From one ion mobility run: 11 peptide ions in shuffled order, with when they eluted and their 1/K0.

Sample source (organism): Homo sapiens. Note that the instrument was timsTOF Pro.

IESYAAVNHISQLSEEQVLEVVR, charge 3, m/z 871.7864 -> 1/K0 1.111, RT 80.5 min
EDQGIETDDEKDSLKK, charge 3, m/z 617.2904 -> 1/K0 0.860, RT 23.6 min
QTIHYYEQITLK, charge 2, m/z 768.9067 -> 1/K0 1.052, RT 47.6 min
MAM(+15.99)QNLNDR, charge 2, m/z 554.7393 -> 1/K0 0.885, RT 34.1 min
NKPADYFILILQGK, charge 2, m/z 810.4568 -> 1/K0 1.069, RT 82.5 min
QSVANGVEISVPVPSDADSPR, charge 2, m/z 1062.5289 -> 1/K0 1.194, RT 64.5 min
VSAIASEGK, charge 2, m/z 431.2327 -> 1/K0 0.772, RT 15.8 min
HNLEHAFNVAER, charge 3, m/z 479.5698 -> 1/K0 0.822, RT 30.2 min
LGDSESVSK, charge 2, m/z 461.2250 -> 1/K0 0.793, RT 16.0 min
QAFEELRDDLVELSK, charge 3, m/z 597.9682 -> 1/K0 0.855, RT 76.1 min
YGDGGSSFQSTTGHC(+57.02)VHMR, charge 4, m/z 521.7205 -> 1/K0 0.822, RT 29.8 min